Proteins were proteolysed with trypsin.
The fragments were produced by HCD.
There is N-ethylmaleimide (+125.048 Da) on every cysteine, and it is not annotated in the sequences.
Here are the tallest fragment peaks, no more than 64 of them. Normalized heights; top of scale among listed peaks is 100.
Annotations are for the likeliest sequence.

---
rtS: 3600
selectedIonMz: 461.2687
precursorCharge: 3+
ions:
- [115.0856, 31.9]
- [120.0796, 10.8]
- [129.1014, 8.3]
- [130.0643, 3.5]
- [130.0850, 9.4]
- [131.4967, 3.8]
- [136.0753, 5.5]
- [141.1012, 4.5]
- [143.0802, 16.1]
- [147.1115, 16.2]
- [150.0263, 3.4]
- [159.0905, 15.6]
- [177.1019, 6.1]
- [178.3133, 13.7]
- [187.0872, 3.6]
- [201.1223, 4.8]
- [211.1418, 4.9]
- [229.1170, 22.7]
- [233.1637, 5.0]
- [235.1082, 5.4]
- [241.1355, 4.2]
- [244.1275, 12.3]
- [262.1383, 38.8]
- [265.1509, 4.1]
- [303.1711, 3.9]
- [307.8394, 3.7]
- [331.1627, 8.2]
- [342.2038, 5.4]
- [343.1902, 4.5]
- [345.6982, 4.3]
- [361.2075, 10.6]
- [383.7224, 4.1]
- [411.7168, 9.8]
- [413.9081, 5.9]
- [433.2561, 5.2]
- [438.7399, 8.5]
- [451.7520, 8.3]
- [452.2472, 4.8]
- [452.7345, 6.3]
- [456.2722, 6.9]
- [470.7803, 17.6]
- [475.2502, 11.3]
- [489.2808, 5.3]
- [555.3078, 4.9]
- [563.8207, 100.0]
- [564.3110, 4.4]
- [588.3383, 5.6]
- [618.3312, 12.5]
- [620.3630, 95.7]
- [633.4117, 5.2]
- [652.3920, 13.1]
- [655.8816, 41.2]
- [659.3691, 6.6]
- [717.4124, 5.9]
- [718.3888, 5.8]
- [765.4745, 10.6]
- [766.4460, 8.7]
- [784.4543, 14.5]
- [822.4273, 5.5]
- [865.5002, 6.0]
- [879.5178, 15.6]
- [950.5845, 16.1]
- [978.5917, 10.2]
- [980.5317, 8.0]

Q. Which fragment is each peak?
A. 147.11 (y1 +K) | 262.14 (y2 +D) | 361.21 (y3 +V) | 475.25 (y4 +N) | 588.34 (y5 +I) | 784.45 (y7 +PV) | 470.78 (y8++ +R) | 563.82 (y9++ +W) | 620.36 (y10++ +L) | 413.91 (y10+++) | 655.88 (y11++ +A) | 143.08 (b2 +AA) | 129.10 (y1-H2O) | 130.09 (y1-NH3) | 244.13 (y2-H2O) | 766.45 (y7-H2O) | 383.72 (y7-H2O++) | 555.31 (y9-NH3++) | 115.09 (a2) | 456.27 (int LWR) | 159.09 (immonium W)

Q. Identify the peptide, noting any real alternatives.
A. AALWRPVINVDK
Confidence: near certain